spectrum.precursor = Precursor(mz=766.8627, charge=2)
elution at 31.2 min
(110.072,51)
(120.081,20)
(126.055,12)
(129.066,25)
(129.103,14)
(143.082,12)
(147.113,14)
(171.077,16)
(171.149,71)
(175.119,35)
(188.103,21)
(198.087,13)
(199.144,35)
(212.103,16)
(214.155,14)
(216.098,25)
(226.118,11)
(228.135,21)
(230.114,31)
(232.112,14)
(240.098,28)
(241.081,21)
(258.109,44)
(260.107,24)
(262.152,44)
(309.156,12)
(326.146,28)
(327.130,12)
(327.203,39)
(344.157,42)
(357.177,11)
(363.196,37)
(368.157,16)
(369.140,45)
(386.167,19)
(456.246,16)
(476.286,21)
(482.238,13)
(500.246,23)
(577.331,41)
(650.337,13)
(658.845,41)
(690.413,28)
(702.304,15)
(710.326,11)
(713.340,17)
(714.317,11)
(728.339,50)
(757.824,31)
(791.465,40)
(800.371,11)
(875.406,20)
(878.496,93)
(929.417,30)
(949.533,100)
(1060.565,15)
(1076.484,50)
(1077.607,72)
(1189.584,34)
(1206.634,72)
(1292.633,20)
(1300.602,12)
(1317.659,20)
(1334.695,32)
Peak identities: 147.113 [y1 +K], 500.246 [y4 +HTD], 728.339 [y6 +PM], 929.417 [y8 +SN], 1076.484 [y9 +F], 216.098 [b2 +NT], 344.157 [b3 +Q], 129.103 [y1-H2O], 482.238 [y4-H2O], 710.326 [y6-H2O], 1300.602 [y11-NH3], 198.087 [b2-H2O], 326.146 [b3-H2O], 327.130 [b3-NH3], 188.103 [a2], 110.072 [immonium H], 120.081 [immonium F]
Match: NTQIFSNPMHTDK - 99%
Modified residues: none; Molecular formula: C65H101N19O22S; Share of listed intensity explained: 23%; Measured neutral mass: 1531.711 Da; Residues the ladder does not order: N1-T2, S6-N7, P8-M9, H10-D12
Probable co-eluting peptide: VVQEQASTLTLTSR, charge 2, m/z 766.92; its peaks: 175.119 [y1], 199.144 [b2], 262.152 [y2], 327.203 [b3], 456.246 [b4], 476.286 [y4], 577.331 [y5], 690.413 [y6], 791.465 [y7], 878.496 [y8], 949.533 [y9], 1206.634 [y11], 1334.695 [y12]

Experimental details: Digestion: trypsin. Fragment ions were generated by HCD.